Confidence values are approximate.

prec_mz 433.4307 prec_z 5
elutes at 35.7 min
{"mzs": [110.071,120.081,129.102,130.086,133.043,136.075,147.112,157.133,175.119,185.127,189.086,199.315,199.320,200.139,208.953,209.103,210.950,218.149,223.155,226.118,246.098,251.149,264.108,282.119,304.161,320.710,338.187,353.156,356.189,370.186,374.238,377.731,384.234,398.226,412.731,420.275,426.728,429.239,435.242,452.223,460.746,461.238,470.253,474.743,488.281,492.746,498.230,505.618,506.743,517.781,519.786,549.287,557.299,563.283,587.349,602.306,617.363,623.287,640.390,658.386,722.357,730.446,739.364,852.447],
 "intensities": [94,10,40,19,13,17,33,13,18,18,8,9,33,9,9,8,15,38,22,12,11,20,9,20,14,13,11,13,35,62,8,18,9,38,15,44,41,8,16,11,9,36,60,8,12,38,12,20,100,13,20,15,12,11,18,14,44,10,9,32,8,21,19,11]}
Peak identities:
m/z 147.11: y1 +K
m/z 218.15: y2 +A
m/z 374.24: y4 +GV
m/z 488.28: y5 +N
m/z 587.35: y6 +V
m/z 658.39: y7 +A
m/z 398.23: y8++ +H
m/z 470.25: y10++ +GS
m/z 519.79: y11++ +V
m/z 384.23: b3 +RIN
m/z 602.31: b5 +M(ox)A
m/z 739.36: b6 +H
m/z 370.19: b6++
m/z 852.45: b7 +L
m/z 426.73: b7++
m/z 506.74: b8++ +C(cam)
m/z 563.28: b9++ +I
m/z 129.10: y1-H2O
m/z 130.09: y1-NH3
m/z 200.14: y2-H2O
m/z 498.23: b8-NH3++
m/z 209.10: AH internal
m/z 223.16: HL-CO internal
m/z 251.15: HL internal
m/z 264.11: GSH-H2O internal
m/z 282.12: GSH internal
m/z 353.16: GSHA internal
m/z 110.07: H immonium
m/z 133.04: C(cam) immonium
Rank 1: RINM(ox)AHLC(cam)IVGSHAVNGVAK (near certain)
Mods: oxidation on M4 and carbamidomethylation on C8
Formula: C91H155N31O26S2
Calculated mass: 2162.1201 Da
Precursor mass error: -1.4 ppm
Share of listed intensity explained: 57%
Source protein: Glycogen phosphorylase, liver form (PYGL, P06737)
Location: 439-458
Measured neutral mass: 2162.117 Da
Stretches of unproven order: R1-N3, M4-A5, G11-S12, G17-V18

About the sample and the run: The sample derives from Homo sapiens. Conditions of this sample: strain: HEK293; material: cells; method: SILAC labelling; fraction: 14. Protease for the digest: trypsin. Acquired with HCD fragmentation.